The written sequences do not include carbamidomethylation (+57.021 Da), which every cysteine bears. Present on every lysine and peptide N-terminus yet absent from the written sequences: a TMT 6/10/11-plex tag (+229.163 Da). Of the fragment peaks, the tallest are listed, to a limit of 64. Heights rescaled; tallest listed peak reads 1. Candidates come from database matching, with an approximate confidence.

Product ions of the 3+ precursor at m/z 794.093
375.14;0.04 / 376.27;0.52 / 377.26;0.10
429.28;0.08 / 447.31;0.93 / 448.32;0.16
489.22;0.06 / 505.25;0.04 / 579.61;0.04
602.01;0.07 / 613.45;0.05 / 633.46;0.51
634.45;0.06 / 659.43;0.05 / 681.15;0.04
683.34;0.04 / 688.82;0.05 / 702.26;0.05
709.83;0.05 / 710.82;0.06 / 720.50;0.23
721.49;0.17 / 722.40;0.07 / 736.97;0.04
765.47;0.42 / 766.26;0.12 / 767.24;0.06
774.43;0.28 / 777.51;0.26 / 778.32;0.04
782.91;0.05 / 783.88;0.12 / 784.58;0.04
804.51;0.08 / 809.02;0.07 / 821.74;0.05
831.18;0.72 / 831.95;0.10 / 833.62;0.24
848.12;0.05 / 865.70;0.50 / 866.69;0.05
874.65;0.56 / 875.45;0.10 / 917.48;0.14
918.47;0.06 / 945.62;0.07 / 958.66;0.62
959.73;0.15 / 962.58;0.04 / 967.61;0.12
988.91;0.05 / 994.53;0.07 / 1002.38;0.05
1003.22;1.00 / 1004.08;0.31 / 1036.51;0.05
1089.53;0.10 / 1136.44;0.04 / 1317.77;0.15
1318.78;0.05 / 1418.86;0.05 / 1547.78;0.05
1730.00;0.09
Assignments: y(1) at 376.27, y(2) at 447.31, y(3) at 633.46, y(4) at 720.50, y(5) at 833.62, y(6) at 962.58, b(3) at 505.25, b(6) at 804.51, b(7) at 917.48, b(9) at 1089.53, b(10)(2+) at 602.01, b(11) at 1317.77, b(11)(2+) at 659.43, b(12) at 1418.86, b(12)(2+) at 709.83, b(13) at 1547.78, b(13)(2+) at 774.43, b(14)(2+) at 831.18, b(15)(2+) at 874.65, b(16)(2+) at 967.61, b(17)(2+) at 1003.22, y(2)-H2O at 429.28, y(6)-NH3 at 945.62, b(13)-H2O(2+) at 765.47, b(15)-H2O(2+) at 865.70, b(16)-H2O(2+) at 958.66, y(14)-NH3 or b(15)-H2O at 1730.00, y(1) isotope at 377.26, y(2) isotope at 448.32, b(7) isotope at 918.47, b(11) isotope at 1318.78
Putative IDs: {"STSEGLLGDLDTEISWAK": "secure, 99%"}
Mods: only the fixed ones
Elemental formula: C99[13C]8H172N22[15N]2O36
Share of listed intensity explained: 76%
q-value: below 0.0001
From protein: Utrophin (UTRN, P46939)
Measured neutral mass: 2379.257 Da
Order taken from the database: S1-S3, E4-L6, G8-D9

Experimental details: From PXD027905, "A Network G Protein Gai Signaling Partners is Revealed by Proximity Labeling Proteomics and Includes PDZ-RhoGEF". The sample originates from Homo sapiens. The protease here was trypsin. Mass spectrometer: Orbitrap Fusion. Fragmentation method: CID. Fragment masses are of low resolution, good to about 0.5 m/z.